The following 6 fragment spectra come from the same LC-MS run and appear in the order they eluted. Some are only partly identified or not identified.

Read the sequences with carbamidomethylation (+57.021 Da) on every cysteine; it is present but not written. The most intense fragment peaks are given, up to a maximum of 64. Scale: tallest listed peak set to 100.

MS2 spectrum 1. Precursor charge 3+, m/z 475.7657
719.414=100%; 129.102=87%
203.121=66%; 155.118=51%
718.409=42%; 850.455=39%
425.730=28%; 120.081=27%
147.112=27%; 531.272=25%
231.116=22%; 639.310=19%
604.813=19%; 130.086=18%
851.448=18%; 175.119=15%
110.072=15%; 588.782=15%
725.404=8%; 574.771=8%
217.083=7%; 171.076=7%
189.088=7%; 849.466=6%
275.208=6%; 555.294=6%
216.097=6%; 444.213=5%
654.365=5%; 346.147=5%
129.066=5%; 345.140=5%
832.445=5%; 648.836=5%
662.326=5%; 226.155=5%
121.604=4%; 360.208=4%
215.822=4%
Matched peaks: none
Call: none found

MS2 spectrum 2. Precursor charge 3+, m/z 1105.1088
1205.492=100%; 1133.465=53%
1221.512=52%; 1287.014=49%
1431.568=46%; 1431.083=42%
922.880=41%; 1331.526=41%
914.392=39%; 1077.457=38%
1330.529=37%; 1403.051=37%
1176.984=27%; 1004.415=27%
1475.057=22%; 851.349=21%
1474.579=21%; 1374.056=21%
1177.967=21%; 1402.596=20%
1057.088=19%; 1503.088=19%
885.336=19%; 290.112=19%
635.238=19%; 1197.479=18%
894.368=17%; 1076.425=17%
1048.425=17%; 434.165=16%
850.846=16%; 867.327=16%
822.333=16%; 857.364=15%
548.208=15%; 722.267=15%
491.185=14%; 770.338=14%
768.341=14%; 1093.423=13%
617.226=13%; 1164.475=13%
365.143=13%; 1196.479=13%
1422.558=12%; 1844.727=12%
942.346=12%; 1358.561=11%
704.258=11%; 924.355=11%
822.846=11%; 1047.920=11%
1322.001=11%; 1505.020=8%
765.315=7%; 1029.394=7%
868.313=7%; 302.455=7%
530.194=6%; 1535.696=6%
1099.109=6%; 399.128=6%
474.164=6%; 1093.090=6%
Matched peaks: none
Call: no peptide assigned

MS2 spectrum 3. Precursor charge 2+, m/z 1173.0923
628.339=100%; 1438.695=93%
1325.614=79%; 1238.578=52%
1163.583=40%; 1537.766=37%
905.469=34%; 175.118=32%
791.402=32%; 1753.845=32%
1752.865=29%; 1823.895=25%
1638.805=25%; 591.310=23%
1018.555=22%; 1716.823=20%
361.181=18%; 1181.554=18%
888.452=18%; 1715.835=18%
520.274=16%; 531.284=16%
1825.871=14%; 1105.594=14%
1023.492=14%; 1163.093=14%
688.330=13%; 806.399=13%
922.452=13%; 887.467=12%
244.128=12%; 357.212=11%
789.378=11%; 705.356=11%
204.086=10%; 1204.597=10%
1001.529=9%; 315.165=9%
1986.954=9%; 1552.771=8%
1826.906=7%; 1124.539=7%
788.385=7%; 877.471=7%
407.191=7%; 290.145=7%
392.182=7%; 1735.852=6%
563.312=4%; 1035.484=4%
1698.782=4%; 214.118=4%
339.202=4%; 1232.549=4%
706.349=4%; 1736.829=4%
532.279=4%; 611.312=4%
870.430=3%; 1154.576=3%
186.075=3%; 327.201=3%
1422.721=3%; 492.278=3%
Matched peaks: none
Call: unassigned

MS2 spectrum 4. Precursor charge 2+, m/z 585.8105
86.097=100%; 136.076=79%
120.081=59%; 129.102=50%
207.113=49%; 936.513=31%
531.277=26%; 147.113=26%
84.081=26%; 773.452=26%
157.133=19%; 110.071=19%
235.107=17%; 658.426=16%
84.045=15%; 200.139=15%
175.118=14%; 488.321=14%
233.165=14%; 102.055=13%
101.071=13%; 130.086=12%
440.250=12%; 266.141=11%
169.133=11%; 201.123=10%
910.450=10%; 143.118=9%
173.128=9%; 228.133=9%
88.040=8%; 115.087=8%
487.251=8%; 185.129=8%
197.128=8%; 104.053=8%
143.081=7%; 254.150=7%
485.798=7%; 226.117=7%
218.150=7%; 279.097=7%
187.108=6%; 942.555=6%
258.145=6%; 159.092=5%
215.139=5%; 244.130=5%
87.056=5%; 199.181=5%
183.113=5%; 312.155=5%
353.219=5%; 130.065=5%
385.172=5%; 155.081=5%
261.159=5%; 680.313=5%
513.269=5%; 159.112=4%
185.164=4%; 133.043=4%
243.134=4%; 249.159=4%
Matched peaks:
m/z 86.10: immonium L/I
m/z 88.04: immonium D
m/z 136.08: immonium Y
m/z 175.12: y1
m/z 207.11: a2
m/z 235.11: b2
m/z 258.15: internal-AVS
m/z 488.32: y4
m/z 658.43: y6
m/z 773.45: y7
m/z 936.51: y8
Call: AYYDAVSILR, probability 85%
Bond coverage: 5 of 9
Order not shown by the fragments: A1-Y2, A5-V6, S7-L9

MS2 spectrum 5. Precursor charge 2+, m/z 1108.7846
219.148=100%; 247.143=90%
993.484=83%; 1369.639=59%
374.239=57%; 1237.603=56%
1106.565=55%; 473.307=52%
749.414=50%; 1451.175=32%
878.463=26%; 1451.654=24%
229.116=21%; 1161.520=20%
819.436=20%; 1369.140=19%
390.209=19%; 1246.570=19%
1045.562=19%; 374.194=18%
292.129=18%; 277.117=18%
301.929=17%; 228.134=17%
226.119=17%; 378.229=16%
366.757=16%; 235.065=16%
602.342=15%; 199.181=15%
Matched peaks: none
Call: no reliable match

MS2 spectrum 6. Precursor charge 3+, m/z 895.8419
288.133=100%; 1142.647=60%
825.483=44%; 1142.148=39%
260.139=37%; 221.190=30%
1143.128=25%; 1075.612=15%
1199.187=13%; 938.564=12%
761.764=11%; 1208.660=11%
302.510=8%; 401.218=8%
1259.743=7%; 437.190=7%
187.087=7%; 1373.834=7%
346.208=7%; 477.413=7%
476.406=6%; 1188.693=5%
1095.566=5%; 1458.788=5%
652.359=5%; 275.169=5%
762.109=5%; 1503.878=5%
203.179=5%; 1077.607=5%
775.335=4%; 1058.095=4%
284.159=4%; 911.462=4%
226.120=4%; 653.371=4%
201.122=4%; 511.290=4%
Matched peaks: none
Call: unidentified
Several fragments fit a peptide of similar m/z: TWLPAGEALLQMIAIHLPSPVVAQK [z=3] - y2 275.17, b2 288.13, y3 346.21, b3 401.22, y8 825.48, y9 938.56, y12 1259.74, y14 1503.88

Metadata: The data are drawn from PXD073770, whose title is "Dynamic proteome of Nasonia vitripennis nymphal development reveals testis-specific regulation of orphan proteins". Derived from Nasonia vitripennis. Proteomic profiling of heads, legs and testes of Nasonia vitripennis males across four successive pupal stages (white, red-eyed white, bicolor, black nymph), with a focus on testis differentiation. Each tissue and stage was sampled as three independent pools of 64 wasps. Proteolysis was carried out with trypsin. The instrument used was Q Exactive HF.